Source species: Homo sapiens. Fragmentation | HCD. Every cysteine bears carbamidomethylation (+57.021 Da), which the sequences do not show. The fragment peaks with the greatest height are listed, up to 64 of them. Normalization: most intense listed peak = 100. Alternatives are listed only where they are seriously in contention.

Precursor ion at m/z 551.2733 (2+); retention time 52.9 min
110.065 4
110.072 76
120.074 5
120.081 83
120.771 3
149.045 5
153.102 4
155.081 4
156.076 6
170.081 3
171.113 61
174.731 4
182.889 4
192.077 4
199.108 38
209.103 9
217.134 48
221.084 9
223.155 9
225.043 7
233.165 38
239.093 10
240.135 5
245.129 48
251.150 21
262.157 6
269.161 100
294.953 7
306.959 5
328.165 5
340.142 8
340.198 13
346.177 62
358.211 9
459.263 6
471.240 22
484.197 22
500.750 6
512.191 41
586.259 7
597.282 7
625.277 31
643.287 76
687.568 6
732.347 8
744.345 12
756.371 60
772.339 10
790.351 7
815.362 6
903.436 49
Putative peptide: TPFLGDMAHI (firm)
Modified residues: none | Chemical formula: C50H76N12O14S | Calculated monoisotopic mass: 1100.5325 Da | Matched intensity: 77% | Bond coverage: 7 of 9 | Measured neutral mass: 1100.532 Da | Order not fixed by the main ion series: G5-D6, H9-I10
Fragment ions:
m/z 269.161: y2
m/z 120.081: imm(F)
m/z 110.072: imm(H)
m/z 643.287: y6
m/z 346.177: b3
m/z 171.113: a2
m/z 756.371: y7
m/z 903.436: y8
m/z 217.134: internal PF-CO
m/z 245.129: internal PF
m/z 199.108: b2
m/z 625.277: y6-H2O
m/z 471.240: y4
m/z 251.150: y2-H2O
m/z 340.198: y3
m/z 744.345: b7-H2O
m/z 358.211: internal PFL
m/z 209.103: internal AH
m/z 340.142: internal MAH
m/z 459.263: b4
m/z 500.750: y9²⁺
m/z 328.165: b3-H2O